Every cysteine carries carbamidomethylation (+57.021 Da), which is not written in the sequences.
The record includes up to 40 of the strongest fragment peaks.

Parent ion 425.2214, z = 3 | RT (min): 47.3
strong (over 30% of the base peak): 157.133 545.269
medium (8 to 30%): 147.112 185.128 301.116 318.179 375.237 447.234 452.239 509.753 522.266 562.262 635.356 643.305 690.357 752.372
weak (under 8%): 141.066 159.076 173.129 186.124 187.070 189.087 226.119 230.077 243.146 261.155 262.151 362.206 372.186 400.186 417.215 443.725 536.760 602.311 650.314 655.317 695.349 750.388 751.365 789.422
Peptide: AIADNVKDWNK
Posterior probability: 99%
Also possible: nothing close
Modifications: none | Chemical formula: C56H88N16O18 | Theoretical neutral mass: 1272.6463 Da | Precursor mass error: -3.0 ppm | Matched intensity: 68% | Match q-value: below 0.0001 | Precursor neutral mass: 1272.642 Da | Order taken from the database: A1-I2
Fragment ions: {"a2": 157.133, "y9^2": 545.269, "y5": 690.357, "y1": 147.112, "b2": 185.128, "y3": 447.234, "int ADN": 301.116, "y7^2": 452.239, "y4": 562.262, "y8^2": 509.753, "int AD-CO": 159.076, "y2": 261.155, "int AD": 187.070, "int DN": 230.077, "y9-NH3^2": 536.760, "y7-NH3^2": 443.725, "y6": 789.422, "y2-H2O": 243.146}

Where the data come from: The sample was sourced from Cricetulus griseus. Experimental condition: strain: CHO-K1 (monoclonal antibody producing); material: cells; medium: SFM-II; treatment: temperature shift to 31 °C. The protease here was trypsin. The spectra come from Orbitrap Eclipse, and fragmentation was by HCD.